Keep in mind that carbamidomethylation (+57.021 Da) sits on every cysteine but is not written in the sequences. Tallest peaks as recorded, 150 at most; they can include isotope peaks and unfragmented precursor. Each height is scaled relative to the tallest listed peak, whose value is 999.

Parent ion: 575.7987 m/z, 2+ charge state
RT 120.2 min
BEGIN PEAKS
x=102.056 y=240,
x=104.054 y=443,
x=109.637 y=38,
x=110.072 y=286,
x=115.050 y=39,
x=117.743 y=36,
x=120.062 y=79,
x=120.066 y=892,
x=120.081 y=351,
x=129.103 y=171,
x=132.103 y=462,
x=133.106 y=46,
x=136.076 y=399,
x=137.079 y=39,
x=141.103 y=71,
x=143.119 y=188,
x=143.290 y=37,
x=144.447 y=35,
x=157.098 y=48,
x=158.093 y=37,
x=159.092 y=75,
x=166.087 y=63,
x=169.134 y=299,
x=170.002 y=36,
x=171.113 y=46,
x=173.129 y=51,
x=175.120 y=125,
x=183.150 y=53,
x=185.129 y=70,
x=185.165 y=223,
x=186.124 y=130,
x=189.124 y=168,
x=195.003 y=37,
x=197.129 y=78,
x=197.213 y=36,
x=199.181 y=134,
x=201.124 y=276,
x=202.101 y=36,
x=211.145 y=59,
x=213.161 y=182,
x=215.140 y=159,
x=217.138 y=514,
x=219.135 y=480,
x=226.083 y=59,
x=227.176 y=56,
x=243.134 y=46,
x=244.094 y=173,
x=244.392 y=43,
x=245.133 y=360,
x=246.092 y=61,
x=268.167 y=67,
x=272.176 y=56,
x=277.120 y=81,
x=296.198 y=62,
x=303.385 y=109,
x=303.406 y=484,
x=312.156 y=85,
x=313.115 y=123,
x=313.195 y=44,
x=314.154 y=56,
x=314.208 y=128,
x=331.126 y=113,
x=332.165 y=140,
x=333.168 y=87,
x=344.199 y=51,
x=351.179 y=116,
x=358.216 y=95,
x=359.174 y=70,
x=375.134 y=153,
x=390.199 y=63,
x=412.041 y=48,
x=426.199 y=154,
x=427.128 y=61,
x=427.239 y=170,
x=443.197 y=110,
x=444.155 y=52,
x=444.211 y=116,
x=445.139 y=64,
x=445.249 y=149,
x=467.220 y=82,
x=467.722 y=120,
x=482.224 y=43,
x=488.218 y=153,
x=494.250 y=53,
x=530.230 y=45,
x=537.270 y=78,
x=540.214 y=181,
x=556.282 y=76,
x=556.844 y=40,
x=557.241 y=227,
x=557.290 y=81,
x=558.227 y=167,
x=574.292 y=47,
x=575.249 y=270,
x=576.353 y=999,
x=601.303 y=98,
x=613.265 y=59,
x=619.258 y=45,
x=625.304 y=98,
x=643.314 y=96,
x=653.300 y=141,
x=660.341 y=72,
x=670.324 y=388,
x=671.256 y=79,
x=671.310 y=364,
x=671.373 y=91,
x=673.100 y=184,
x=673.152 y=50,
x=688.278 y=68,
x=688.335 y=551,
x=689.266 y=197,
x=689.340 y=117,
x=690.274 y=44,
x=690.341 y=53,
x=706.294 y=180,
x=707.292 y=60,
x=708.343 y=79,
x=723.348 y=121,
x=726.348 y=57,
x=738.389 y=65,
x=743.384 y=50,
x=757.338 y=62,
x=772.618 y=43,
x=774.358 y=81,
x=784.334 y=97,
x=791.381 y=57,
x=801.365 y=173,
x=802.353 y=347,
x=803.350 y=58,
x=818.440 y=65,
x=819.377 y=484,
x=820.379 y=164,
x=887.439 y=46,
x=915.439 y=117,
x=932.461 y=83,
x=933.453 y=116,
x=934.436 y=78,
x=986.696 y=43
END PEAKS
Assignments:
- y1, 120.066
- y2, 219.135
- b2, 245.133
- b3, 359.174
- b4, 488.218
- b6, 688.335
- b7, 819.377
- b8, 932.461
- y1-H2O, 102.056
- y2-H2O, 201.124
- y3-H2O, 314.208
- y4-H2O, 445.249
- b5-H2O, 557.241
- b5-NH3, 558.227
- b6-H2O, 670.324
- b6-NH3, 671.310
- b7-H2O, 801.365
- b7-NH3, 802.353
- b8-NH3, 915.439
- a2, 217.138
- a6, 660.341
- a7, 791.381
- int. LV-CO, 185.165
- int. LV, 213.161
- int. NE-H2O, 226.083
- int. NE, 244.094
- int. MN, 246.092
- int. NES-H2O, 313.115
- int. SLM-H2O, 314.154
- int. NES, 331.126
- int. SLM, 332.165
- int. MLV, 344.199
- int. LML, 358.216
- int. MNE, 375.134
- int. NESL, 444.211
- imm(M), 104.054
- b6 iso1, 689.340
- b6 iso2, 690.341
- b7-NH3 iso1, 803.350
- b7 iso1, 820.379
Top candidate: IMNESLMLVT 99%
Chemical formula: C49H87N11O16S2 | Share of listed intensity explained: 45% | Cleavages seen: 7 of 9 | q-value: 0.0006 | Measured neutral mass: 1149.583 Da | Specificity: one end was not made by the enzyme | Stretches of unproven order: I1-M2, S5-L6

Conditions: Origin (species): Drosophila melanogaster. Digest: trypsin. Fragmentation by HCD.